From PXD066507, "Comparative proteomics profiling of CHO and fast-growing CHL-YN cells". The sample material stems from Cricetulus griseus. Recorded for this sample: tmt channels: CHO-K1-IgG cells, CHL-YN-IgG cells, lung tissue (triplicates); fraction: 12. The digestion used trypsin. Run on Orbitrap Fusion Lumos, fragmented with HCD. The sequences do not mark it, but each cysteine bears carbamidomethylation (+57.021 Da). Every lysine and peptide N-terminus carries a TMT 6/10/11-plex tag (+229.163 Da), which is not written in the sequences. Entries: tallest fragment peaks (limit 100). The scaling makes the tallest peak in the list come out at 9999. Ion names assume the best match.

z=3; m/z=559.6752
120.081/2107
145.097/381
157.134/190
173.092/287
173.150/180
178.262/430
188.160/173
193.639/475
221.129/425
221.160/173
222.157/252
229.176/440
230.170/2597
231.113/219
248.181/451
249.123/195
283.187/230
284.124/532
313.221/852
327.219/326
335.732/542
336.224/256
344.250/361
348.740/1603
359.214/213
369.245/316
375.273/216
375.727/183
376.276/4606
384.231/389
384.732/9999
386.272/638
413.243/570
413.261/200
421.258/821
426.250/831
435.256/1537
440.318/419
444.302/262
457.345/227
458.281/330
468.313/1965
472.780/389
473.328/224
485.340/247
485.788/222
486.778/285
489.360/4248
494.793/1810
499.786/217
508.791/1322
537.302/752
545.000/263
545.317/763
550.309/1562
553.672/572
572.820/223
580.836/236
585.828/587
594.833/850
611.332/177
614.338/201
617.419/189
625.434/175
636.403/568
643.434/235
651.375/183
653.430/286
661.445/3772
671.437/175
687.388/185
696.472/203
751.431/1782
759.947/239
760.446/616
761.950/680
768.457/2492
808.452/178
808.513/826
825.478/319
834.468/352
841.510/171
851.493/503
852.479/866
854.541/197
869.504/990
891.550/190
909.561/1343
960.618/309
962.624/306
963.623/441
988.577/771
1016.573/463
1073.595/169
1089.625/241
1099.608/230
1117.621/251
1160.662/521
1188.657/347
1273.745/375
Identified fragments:
mz,ion
376.276,y1 +K
489.360,y2 +L
661.445,y4 +TA
808.513,y5 +F
909.561,y6 +T
386.272,b1 +R
193.639,b1++
485.340,b2 +V
653.430,b4 +PA
327.219,b4++
768.457,b5 +D
384.732,b5++
869.504,b6 +T
435.256,b6++
1016.573,b7 +F
508.791,b7++
1117.621,b8 +T
1188.657,b9 +A
594.833,b9++
651.375,b10++ +L
643.434,y4-H2O
891.550,y6-H2O
1273.745,y10-H2O
468.313,b2-NH3
283.187,b3-NH3++
636.403,b4-NH3
751.431,b5-NH3
375.727,b5-H2O++
851.493,b6-H2O
852.479,b6-NH3
426.250,b6-H2O++
499.786,b7-H2O++
1099.608,b8-H2O
550.309,b8-H2O++
585.828,b9-H2O++
457.345,a2
625.434,a4
841.510,a6
988.577,a7
1089.625,a8
1160.662,a9
553.672,p-H2O+++
145.097,TA-CO internal
173.092,TA internal
221.129,TF-CO internal
231.113,TF-H2O internal
249.123,TF internal
284.124,PAD internal
120.081,imm(F)
230.170,intact tag
Leading candidate: RVPADTFTALK
Match probability: 99%
Elemental formula: C71[13C]8H131N17[15N]2O20; Calculated monoisotopic mass: 1676.0027 Da; Precursor error: +0.6 ppm; Explained intensity: 74%; Backbone bonds with an ion: 9 of 10; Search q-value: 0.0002; Observed mass: 1676.004 Da; Order taken from the database: P3-A4